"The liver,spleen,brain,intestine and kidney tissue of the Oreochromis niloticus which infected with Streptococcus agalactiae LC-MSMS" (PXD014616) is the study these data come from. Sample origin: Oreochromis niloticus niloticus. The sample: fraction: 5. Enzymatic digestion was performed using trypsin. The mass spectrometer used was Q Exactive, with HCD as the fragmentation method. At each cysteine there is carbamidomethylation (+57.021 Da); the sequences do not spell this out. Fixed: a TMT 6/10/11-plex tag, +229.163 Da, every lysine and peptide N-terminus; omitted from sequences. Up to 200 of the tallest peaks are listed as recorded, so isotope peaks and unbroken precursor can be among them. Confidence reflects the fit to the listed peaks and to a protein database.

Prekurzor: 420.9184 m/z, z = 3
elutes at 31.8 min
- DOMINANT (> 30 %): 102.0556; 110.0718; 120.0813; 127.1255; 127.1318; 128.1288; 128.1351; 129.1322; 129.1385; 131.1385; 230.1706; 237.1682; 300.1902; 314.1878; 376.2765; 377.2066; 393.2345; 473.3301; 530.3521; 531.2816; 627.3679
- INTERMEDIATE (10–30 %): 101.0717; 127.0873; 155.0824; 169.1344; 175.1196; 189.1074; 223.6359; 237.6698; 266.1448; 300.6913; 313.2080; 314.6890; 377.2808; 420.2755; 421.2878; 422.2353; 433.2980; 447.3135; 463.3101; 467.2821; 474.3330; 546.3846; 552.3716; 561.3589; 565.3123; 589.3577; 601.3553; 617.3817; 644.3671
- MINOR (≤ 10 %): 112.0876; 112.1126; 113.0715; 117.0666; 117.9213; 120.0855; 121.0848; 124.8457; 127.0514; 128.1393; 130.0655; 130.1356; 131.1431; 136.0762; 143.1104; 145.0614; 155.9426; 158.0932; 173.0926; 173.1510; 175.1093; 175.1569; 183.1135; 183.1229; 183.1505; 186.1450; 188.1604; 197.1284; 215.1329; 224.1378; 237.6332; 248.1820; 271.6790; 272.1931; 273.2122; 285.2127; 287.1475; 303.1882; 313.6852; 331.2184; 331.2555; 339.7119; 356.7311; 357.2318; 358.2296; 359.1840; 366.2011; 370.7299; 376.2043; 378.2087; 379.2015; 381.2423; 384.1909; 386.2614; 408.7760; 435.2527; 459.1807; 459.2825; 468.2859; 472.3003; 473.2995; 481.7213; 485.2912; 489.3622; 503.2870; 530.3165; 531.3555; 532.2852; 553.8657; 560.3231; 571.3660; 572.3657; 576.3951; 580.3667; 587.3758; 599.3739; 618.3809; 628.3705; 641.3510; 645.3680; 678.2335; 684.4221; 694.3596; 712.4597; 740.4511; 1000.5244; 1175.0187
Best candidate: M[+15.9949]PGISGPK (almost certain)
Formula: C50[13C]8H99N11[15N]2O15S
Explained intensity: 57%
Backbone bonds with an ion: 6 of 7
Organism: Oreochromis niloticus
Observed mass: 1259.733 Da
Order not shown by the fragments: P2-G3
Assignments: [(127.1255, "reporter ion"), (127.1318, "reporter ion"), (128.1288, "reporter ion"), (128.1351, "reporter ion"), (128.1393, "reporter ion"), (129.1322, "reporter ion"), (129.1385, "reporter ion"), (130.1356, "reporter ion"), (131.1385, "reporter ion"), (131.1431, "reporter ion"), (230.1706, "cleaved tag"), (237.1682, "y2++"), (237.6698, "y2++ M+1"), (300.1902, "y4-H2O++"), (300.6913, "y4-H2O++ M+1"), (356.7311, "y5-H2O++"), (376.2765, "y1"), (377.2066, "b1"), (377.2808, "y1 M+1"), (378.2087, "b1 M+1"), (467.2821, "b3-CH4SO"), (468.2859, "b3-CH4SO M+1"), (473.3301, "y2"), (474.3330, "y2 M+1"), (503.2870, "a3"), (530.3521, "y3"), (531.2816, "b3"), (531.3555, "y3 M+1"), (532.2852, "b3 M+1"), (580.3667, "b4-CH4SO"), (599.3739, "y4-H2O"), (617.3817, "y4"), (618.3809, "y4 M+1"), (644.3671, "b4"), (645.3680, "b4 M+1"), (712.4597, "y5-H2O")]